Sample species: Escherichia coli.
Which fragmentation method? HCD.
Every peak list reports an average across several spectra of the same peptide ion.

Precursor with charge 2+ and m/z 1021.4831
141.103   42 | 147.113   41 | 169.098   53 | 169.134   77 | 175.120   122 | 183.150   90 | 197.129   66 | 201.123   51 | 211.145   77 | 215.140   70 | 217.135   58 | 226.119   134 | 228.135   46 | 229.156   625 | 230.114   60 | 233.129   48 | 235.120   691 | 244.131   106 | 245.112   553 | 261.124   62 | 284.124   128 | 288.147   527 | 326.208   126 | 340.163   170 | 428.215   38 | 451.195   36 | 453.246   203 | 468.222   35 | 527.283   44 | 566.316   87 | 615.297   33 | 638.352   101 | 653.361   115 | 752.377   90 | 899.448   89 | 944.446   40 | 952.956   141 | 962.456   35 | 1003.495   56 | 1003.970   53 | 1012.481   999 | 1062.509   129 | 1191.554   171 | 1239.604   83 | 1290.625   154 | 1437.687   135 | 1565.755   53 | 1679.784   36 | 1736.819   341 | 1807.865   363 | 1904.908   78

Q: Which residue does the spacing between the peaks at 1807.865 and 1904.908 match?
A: For a gap of 97.043, the match is proline (P), with residue mass 97.053.

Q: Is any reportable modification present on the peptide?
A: Modifications to report: none.

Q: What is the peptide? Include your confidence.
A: HPAGNQFVEYFGEMLFR, 99%

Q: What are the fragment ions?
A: {"y1": 175.120, "y4": 566.316, "y7": 899.448, "y8": 1062.509, "y9": 1191.554, "y11": 1437.687, "y12": 1565.755, "y13": 1679.784, "y14": 1736.819, "y15": 1807.865, "y16": 1904.908, "y16++": 952.956, "b2": 235.120, "y16-NH3++": 944.446, "b3-H2O": 288.147, "b9-H2O": 962.456, "parent-H2O++": 1012.481, "internal PA-CO": 141.103, "internal PA": 169.098, "internal PAG": 226.119, "internal PAGN": 340.163, "internal PAGNQ": 468.222, "internal PAGNQF": 615.297}

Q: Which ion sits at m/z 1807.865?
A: That's y15 at m/z 1807.865, in other words the last 15 residues (AGNQFVEYFGEMLFR), charge 1+.

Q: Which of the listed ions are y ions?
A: y1, y4, y7, y8, y9, y11, y12, y13, y14, y15 and y16.

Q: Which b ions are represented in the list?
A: b2.

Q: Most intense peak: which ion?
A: The ion parent-H2O++ accounts for m/z 1012.481: the whole peptide after loss of water.